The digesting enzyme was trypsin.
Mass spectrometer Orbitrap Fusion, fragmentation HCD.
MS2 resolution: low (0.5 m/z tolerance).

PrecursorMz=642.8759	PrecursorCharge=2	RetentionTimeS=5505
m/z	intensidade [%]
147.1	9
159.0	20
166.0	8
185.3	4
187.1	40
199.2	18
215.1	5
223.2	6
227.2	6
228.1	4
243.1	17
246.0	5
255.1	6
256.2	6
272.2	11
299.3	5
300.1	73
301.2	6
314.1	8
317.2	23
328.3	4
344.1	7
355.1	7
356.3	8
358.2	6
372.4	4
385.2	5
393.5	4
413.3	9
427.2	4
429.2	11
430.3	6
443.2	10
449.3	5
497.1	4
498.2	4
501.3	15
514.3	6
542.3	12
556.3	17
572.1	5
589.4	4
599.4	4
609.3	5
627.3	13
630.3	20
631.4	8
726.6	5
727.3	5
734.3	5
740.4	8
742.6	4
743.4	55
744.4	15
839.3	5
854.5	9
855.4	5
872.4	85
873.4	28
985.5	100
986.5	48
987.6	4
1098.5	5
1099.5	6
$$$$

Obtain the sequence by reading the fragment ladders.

The precursor sits at m/z 642.8759 with charge 2+, so the neutral mass is 1283.737 Da.

y ladder, read from the C-terminal end, beginning with water plus a proton (19.018):
y1 147.1: +128.1 = K/Q
y2 246.0: +98.9 = V
y3 317.2: +71.2 = A
y4 430.3: +113.1 = L/I
y5 501.3: +71.0 = A
y6 630.3: +129.0 = E
y7 743.4: +113.1 = L/I
y8 872.4: +129.0 = E
y9 985.5: +113.1 = L/I
The last y ion falls 299.2 short of MH+, which corresponds to tentatively L/I + W, order unknown

Reading from the N-terminal end, the b series starts at a proton (1.007):
b 187.1: +186.1 = tentatively W, or A + D, or E + G, or S + V, order unknown
b 300.1: +113.0 = L/I
b 542.3: +242.2 = tentatively E + L/I, or K/Q + N, order unknown

The steps fix [186.1]LLELEALAV(K/Q), where a mass stands for residues that they leave open. L = Leu or Ile.

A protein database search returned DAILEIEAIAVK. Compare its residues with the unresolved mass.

The gap of 186.1 is DA, calculated 186.064.
The whole peptide comes to 1283.734 Da, against 1283.737 measured.

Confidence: 99%
Annotation: y9+ 985.5 | y8+ 872.4 | b3+ 300.1 | y7+ 743.4 | y9+ isotope 986.5 | b2+ 187.1 | y8+ isotope 873.4 | y3+ 317.2 | a2+ 159.0 | y6+ 630.3 | y5+ 501.3 | y7+ isotope 744.4 | a6+ 627.3 | b5+ 542.3 | a3+ 272.2 | y1+ 147.1 | y8-H2O+ 854.5 | b4+ or y4-NH3+ 413.3 | y6+ isotope 631.4 | y4+ 430.3 | a5+ 514.3 | a4+ 385.2 | y3-H2O+ 299.3 | y2+ 246.0